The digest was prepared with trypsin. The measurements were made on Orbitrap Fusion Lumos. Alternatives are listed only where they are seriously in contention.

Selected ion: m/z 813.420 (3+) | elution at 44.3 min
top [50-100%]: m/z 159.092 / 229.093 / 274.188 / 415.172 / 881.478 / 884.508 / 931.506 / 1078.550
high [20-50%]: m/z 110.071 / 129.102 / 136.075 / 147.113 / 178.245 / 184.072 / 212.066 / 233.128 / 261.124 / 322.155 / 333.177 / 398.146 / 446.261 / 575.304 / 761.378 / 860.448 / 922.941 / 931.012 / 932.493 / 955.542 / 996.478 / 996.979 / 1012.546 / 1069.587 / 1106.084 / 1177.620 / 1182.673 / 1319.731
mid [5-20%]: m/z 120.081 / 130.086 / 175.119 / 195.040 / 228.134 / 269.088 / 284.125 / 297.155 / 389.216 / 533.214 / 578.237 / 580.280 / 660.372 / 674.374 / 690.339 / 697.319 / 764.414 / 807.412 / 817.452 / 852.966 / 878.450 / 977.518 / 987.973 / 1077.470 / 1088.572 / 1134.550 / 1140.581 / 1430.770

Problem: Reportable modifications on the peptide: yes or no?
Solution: None.

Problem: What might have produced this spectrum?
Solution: NNWYVGASVQHLNAPLVELGEK
Assignment confidence: confident, 99%

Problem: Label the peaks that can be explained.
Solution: 147.113 = y(1); 333.177 = y(3); 446.261 = y(4); 575.304 = y(5); 674.374 = y(6); 884.508 = y(8); 955.542 = y(9); 1069.587 = y(10); 1182.673 = y(11); 1319.731 = y(12); 660.372 = y(12)^2; 817.452 = y(15)^2; 852.966 = y(16)^2; 881.478 = y(17)^2; 931.012 = y(18)^2; 1012.546 = y(19)^2; 229.093 = b(2); 415.172 = b(3); 578.237 = b(4); 129.102 = y(1)-H2O; 130.086 = y(1)-NH3; 1430.770 = y(13)-NH3; 212.066 = b(2)-NH3; 398.146 = b(3)-NH3; 807.412 = prec-H2O^3; 228.134 = int. VQ; 110.071 = immonium H; 136.075 = immonium Y; 159.092 = immonium W; 931.506 = y(18)^2 M+1
Likely also present: ADPYFANDETHVFAVASVDDVR/3 at m/z 813.38, with 175.119 = y(1); 274.188 = y(2); 284.125 = b(3); 389.216 = y(3); 690.339 = y(6); 761.378 = y(7); 860.448 = y(8); 1078.550 = y(10); 1177.620 = y(11)